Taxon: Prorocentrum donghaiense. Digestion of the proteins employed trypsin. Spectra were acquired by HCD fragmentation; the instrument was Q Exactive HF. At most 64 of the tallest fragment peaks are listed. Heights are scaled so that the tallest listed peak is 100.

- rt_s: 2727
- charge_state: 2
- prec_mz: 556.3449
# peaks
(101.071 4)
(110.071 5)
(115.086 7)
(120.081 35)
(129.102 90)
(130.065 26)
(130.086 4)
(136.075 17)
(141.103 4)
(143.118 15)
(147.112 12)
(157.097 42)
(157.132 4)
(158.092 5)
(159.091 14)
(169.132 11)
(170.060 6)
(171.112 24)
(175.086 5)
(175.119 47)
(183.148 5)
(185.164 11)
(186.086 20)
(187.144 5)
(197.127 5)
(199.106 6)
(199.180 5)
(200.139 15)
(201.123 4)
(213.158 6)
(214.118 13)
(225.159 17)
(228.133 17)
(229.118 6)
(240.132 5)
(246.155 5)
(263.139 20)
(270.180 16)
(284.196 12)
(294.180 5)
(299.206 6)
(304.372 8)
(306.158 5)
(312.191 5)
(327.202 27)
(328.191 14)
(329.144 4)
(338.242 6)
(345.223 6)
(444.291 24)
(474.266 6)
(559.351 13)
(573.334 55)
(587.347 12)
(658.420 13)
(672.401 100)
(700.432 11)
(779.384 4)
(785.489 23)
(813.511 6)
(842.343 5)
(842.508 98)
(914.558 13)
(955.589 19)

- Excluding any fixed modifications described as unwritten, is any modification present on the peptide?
  The answer is no.

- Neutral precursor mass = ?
  Evaluating 2 × (m/z − 1.00728) gives 1110.675 Da.

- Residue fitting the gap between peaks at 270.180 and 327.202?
  Observed difference: 57.022. Matching residue: glycine (G). Residue mass: 57.021.

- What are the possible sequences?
  1. GVLGIVEVVAR (very high)

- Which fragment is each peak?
  129.10 → a2
143.12 → int. LG-28
157.10 → b2
158.09 → y1-17
171.11 → int. LG
175.12 → y1
185.16 → int. VL-28
201.12 → int. VE-28
213.16 → int. VL
229.12 → int. VE
246.16 → y2
270.18 → b3
284.20 → int. LGI
299.21 → a4
327.20 → b4
328.19 → y6-17^2+
345.22 → y3
444.29 → y4
573.33 → y5
672.40 → y6
785.49 → y7
842.51 → y8
955.59 → y9

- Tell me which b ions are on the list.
  b2, b3 and b4.

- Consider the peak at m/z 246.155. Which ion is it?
  Assignment for m/z 246.155: y2, i.e. the last 2 residues (AR), charge 1+.